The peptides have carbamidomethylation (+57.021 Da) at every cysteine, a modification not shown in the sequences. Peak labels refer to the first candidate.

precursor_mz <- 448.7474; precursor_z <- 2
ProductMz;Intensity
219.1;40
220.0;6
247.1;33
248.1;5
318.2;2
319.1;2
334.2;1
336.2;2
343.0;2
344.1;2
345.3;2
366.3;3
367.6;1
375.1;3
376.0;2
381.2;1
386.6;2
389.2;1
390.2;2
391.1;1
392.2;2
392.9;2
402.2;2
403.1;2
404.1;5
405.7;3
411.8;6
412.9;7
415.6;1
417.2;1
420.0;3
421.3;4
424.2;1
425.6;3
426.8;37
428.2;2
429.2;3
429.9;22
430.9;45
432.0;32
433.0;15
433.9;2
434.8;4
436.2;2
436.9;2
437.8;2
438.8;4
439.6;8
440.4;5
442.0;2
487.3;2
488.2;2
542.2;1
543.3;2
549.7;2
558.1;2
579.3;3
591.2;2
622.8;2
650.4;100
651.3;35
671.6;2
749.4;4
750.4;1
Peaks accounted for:
* 219.1 = b2
* 579.3 = y5
* 749.4 = y7
Suggested sequence: M[Oxidation]AVFVSVK
Reliability: about even
Other candidates: FVADGIFK - less likely

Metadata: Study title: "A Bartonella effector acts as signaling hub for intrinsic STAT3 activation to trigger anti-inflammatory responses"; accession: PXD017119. Sample: Mus musculus. Recorded for this sample: strain: JAWS II; extract: TiO2 phosphopeptide enrichment. Instrument: LTQ Orbitrap Elite. Fragment m/z values are accurate only to about 0.5.